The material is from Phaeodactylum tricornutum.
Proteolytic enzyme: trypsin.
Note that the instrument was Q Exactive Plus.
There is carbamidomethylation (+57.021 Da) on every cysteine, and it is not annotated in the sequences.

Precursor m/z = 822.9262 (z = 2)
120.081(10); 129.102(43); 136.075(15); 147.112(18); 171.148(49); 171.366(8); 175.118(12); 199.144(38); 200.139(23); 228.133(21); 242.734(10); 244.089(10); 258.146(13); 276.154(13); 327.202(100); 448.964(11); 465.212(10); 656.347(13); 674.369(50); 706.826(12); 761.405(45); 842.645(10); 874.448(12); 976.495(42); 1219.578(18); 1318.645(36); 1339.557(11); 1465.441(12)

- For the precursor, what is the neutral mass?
  By the relation M = (m/z − 1.00728) × 2, M is 1643.838 Da.

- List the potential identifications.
  VVQVNESQSPSTIEK, 99%

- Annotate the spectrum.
  147.112 → y(1)
276.154 → y(2)
674.369 → y(6)
761.405 → y(7)
976.495 → y(9)
1219.578 → y(11)
1318.645 → y(12)
199.144 → b(2)
327.202 → b(3)
129.102 → y(1)-18
258.146 → y(2)-18
171.148 → a(2)
200.139 → int. VQ-28
228.133 → int. VQ

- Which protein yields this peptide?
  Steroid 5-alpha reductase C-terminal domain-containing protein (PHATRDRAFT_33955, B7FUB8), residues 282 to 296.

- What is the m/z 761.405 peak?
  The ion y(7) accounts for m/z 761.405: the last 7 residues (SPSTIEK), charge 1+.

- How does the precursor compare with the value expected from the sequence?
  theoretical_mz=822.9256; error=+0.7 ppm.

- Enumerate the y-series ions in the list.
  y1, y2, y6, y7, y9, y11 and y12.